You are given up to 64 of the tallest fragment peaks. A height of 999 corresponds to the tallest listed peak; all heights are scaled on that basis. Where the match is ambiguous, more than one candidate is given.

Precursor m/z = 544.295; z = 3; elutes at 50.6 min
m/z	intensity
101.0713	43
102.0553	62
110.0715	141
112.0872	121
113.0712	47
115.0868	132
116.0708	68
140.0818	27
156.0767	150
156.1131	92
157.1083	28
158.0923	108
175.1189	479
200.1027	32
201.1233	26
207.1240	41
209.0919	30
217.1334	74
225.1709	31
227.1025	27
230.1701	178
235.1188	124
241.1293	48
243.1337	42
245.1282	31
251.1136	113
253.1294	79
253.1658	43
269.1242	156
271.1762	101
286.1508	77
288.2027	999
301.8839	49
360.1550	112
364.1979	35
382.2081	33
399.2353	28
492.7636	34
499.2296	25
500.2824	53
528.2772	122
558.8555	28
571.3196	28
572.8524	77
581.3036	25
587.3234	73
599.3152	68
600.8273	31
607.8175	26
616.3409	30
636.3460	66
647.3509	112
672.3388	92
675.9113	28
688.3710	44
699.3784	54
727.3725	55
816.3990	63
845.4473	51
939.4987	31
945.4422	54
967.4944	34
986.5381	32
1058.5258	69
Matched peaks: 101.0713 immonium Q, 102.0553 a1, 112.0872 immonium R-17, 157.1083 y1-18, 158.0923 y1-17, 175.1189 y1, 200.1027 int(AQ), 217.1334 int(PF-28), 243.1337 int(LE), 245.1282 int(PF), 269.1242 b2-17, 271.1762 y2-17, 286.1508 b2, 288.2027 y2, 360.1550 int(PFD), 382.2081 b3-17, 399.2353 b3, 492.7636 b8^2, 500.2824 a4, 528.2772 b4, 571.3196 a5, 581.3036 b5-18, 599.3152 b5, 607.8175 y10-18^2, 647.3509 y5, 672.3388 b11^2, 699.3784 a6, 727.3725 b6, 967.4944 b8-17
What it could be:
1. ERLEAQTRPFDIR | 99%
Theoretical neutral mass: 1629.8587 Da; Cleavages seen: 8 of 12; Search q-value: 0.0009; Source protein: Myosin-6 (Myh6, Q02566); Observed mass: 1629.863 Da; Order not fixed by the main ion series: E1-R2, T7-R8, P9-D11

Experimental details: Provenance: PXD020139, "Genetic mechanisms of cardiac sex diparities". Sampled organism(s): Mus musculus. Sample details: material: heart; mixed conditions: sexes and strains or genotypes in one TMT set; fraction: 3. The digesting enzyme was trypsin. Fragmentation: HCD; instrument: Q Exactive HF.